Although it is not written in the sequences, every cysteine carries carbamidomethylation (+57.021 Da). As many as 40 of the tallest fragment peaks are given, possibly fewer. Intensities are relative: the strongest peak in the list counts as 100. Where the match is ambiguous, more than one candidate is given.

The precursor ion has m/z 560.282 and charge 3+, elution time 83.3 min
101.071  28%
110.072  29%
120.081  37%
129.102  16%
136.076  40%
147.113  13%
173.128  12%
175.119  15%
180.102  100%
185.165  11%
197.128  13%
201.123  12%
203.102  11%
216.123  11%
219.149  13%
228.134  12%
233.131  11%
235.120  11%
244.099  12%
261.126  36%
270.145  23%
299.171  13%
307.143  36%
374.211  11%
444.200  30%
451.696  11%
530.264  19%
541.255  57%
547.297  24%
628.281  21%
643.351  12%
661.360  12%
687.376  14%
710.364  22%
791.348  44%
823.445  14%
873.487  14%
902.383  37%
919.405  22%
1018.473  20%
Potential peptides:
  LM[+15.9949]ISSIVQYSPHCK - confident, 99%
PTMs: oxidation on M2
From protein: L-lactate dehydrogenase A-like 6B (LDHAL6B, Q9BYZ2)
Residues: 168-181
Organism: Homo sapiens
Order taken from the database: L1-M2, S4-I6
Fragment annotation:
mz,ion
541.255,y4
791.348,y6
136.076,imm. Y
902.383,y7-NH3
261.126,b2
307.143,y2
444.200,y3
110.072,imm. H
101.071,imm. Q
919.405,y7
628.281,y5
1018.473,y8
530.264,b5-H2O
129.102,y1-H2O
147.113,y1
197.128,b2-CH4SO
173.128,internal-IS-CO
228.134,internal-VQ
643.351,b6-H2O
661.360,b6
201.123,internal-IS
374.211,b3
233.131,a2
235.120,internal-PH
451.696,y7-NH3²⁺

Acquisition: In terms of species, the sample is from Homo sapiens. The sample: material: ejaculated spermatozoa. Proteins were cut into peptides with trypsin. Fragmentation = HCD.